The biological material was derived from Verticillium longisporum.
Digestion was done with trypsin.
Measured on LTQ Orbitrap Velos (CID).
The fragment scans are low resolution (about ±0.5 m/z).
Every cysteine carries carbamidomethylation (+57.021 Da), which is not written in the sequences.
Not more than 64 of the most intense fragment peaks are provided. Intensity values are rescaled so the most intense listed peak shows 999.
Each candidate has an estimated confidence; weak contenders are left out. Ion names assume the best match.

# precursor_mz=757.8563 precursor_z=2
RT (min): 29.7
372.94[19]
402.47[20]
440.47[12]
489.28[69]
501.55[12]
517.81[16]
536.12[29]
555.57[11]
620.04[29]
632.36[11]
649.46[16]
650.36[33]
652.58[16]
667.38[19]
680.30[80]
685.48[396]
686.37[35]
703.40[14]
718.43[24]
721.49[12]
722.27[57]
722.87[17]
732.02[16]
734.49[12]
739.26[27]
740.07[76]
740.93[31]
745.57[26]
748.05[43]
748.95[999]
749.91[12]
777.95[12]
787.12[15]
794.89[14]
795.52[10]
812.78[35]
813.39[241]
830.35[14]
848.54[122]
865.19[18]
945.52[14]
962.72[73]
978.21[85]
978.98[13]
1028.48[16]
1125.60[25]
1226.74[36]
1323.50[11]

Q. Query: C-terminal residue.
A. R, arginine.

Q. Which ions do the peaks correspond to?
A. 489.28 -> y4, 685.48 -> y6, 848.54 -> y7, 962.72 -> y8, 1125.60 -> y9, 1226.74 -> y10, 650.36 -> b5-NH3, 813.39 -> b6-NH3, 748.95 -> precursor-H2O²⁺, 686.37 -> y6 M+1

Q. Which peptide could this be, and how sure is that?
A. QCTYNYPVSNLR - very high

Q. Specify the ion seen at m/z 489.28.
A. For m/z 489.28, the assignment is y4: the last 4 residues (SNLR), charge 1+.

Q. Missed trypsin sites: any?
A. No.

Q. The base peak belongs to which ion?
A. m/z: 748.95 | Ion: precursor-H2O²⁺ | Description: the whole peptide after loss of water

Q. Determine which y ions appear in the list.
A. y4, y6, y7, y8, y9 and y10.